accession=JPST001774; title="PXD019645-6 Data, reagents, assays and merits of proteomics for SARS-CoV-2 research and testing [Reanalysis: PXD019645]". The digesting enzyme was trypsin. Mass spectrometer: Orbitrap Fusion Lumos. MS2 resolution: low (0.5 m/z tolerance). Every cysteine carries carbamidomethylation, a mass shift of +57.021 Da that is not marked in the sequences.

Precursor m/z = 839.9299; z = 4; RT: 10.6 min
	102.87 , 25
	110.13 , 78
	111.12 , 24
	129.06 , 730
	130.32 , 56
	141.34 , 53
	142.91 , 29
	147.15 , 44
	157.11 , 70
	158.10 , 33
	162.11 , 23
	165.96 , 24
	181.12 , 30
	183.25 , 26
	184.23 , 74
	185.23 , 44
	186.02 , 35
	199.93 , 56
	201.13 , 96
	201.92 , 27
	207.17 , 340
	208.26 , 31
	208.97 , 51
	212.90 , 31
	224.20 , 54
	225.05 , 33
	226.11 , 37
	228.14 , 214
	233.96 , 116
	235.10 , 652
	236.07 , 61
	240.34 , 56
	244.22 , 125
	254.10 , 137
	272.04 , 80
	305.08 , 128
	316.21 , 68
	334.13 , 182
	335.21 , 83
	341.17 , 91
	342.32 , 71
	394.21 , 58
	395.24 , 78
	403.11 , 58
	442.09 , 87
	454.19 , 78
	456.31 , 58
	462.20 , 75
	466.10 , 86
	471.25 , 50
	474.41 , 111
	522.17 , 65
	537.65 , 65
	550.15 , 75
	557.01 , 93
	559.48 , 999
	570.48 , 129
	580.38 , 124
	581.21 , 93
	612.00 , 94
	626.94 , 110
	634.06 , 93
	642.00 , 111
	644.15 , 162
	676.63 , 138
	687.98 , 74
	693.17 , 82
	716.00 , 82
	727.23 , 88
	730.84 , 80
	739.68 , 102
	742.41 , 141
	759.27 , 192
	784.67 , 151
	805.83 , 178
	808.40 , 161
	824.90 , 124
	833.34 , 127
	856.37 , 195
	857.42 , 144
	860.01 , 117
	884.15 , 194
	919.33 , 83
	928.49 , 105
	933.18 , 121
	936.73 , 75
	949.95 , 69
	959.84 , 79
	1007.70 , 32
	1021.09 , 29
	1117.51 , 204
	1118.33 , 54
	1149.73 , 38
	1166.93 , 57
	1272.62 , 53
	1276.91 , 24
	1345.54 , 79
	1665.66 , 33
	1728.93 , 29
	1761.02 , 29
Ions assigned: b5 or y11++ at 559.48 | y1-H2O at 129.06 | b2 at 235.10 | a2 at 207.17 | y11 at 1117.51 | b8 at 856.37 | y7 at 759.27 | b3 at 334.13 | b15++ at 805.83 | y6 at 644.15 | y3 at 305.08 | y9 at 933.18 | y2 at 233.96 | y4 at 442.09 | y5++ at 272.04 | y13 at 1345.54 | immonium H at 110.13 | b4 at 462.20 | b18++ at 949.95 | b3-H2O at 316.21 | y11 isotope at 1118.33 | y1 at 147.15
Call: SFVKPPSLANLDKVNSNSLDLPSSSDTTHASK
ID confidence: 99%
Elemental formula: C144H234N40O52
Calculated mass: 3355.6896 Da
Precursor error: +0.3 ppm
Share of listed intensity explained: 45%
Observed mass: 3355.690 Da
Residues whose order the peaks leave open: S1-F2, P5-L8, A9-N15, S16-S18, D20-L21, P22-S23